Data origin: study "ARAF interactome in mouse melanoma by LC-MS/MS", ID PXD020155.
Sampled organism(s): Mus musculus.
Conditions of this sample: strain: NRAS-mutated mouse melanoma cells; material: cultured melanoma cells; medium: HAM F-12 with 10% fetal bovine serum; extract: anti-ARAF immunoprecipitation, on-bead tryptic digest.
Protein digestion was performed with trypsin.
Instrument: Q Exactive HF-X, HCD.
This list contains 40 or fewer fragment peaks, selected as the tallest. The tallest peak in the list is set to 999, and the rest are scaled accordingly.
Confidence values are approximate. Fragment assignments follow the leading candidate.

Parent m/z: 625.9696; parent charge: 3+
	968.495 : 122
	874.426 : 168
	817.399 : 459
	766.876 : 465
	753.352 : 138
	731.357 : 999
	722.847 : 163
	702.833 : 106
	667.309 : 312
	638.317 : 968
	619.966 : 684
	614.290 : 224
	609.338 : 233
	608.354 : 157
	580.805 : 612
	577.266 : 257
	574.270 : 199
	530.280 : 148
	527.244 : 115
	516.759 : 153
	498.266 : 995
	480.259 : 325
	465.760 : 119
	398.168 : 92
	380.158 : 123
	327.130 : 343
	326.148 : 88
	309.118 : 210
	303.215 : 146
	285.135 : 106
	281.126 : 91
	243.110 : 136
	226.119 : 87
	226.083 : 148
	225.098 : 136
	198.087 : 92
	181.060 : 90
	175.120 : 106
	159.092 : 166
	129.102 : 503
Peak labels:
303.215  y2 +RK
465.760  y8^2
530.280  y9^2 +E
580.805  y10^2 +T
638.317  y11^2 +D
731.357  y12^2 +W
766.876  y13^2 +A
817.399  y14^2 +T
874.426  y15^2 +N
243.110  b2 +QN
129.102  y1-H2O
722.847  y12-NH3^2
225.098  b2-H2O
226.083  b2-NH3
326.148  b3-H2O
327.130  b3-NH3
398.168  b4-NH3
619.966  precursor-H2O^3
159.092  W immonium
Assignment: QNTAWDTETSPRGERK
Probability: 99%
Modified residues: none; Elemental formula: C77H122N26O29; Monoisotopic mass: 1874.8871 Da; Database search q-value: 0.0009; Protein: Trinucleotide repeat-containing gene 6A protein (Tnrc6a, Q3UHK8); Residues: 715-730; Organism: Mus musculus; Precursor neutral mass: 1874.887 Da